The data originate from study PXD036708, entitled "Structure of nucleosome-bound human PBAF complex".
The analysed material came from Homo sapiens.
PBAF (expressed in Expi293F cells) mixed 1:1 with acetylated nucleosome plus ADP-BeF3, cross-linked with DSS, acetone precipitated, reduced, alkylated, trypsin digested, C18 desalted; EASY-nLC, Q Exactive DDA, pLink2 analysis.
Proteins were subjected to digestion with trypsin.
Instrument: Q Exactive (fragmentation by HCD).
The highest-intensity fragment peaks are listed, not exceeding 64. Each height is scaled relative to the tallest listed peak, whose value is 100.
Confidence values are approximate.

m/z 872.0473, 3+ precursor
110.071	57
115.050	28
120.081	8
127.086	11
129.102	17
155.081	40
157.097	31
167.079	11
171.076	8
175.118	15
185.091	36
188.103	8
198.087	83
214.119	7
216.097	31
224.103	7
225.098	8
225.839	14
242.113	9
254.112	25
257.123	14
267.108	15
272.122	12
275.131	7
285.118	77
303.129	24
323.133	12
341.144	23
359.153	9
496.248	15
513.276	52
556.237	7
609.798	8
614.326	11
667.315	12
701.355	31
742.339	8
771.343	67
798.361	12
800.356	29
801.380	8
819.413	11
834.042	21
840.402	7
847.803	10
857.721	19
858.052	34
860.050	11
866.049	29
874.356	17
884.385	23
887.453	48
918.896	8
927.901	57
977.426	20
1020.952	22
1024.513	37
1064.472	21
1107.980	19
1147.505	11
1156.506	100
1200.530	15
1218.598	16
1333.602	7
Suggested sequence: [+43.0058]-ATSPSSSVSGDFDDGHHSVSTPGPSR
Est. probability: 90%
Modifications: carbamylation on the N-terminus
Formula: C106H160N34O44
Calculated mass: 2613.1328 Da
Precursor mass error: -4.9 ppm
Intensity explained: 82%
Protein match: Protein polybromo-1 (PBRM1, Q86U86)
Organism: Homo sapiens
Neutral mass: 2613.120 Da
Order not shown by the fragments: G10-D11, F12-D13, G15-H16, S18-V19, P22-S25
Fragment ions: 110.071 -> H immonium; 115.050 -> b1; 120.081 -> F immonium; 127.086 -> internal-PG-CO; 155.081 -> internal-PG; 157.097 -> internal-SP-CO; 167.079 -> internal-SP-H2O; 175.118 -> y1; 185.091 -> internal-SP; 188.103 -> a2; 198.087 -> b2-H2O; 216.097 -> b2; 224.103 -> internal-GPS-H2O; 225.098 -> internal-HS; 242.113 -> internal-GPS; 254.112 -> internal-SPS-H2O; 272.122 -> internal-SPS; 275.131 -> a3; 285.118 -> b3-H2O; 303.129 -> b3; 359.153 -> internal-SPSS; 496.248 -> y5-NH3; 513.276 -> y5; 556.237 -> b6-H2O; 609.798 -> y12^2+; 614.326 -> y6; 667.315 -> y13^2+; 701.355 -> y7; 742.339 -> b8-H2O; 771.343 -> y23^3+; 798.361 -> y15^2+; 800.356 -> y24^3+; 866.049 -> prec-H2O^3+; 884.385 -> y17^2+; 887.453 -> y9; 918.896 -> y18-H2O^2+; 927.901 -> y18^2+; 977.426 -> y19^2+; 1020.952 -> y20^2+; 1024.513 -> y10; 1064.472 -> y21^2+; 1107.980 -> y22^2+; 1147.505 -> y23-H2O^2+; 1156.506 -> y23^2+; 1218.598 -> y12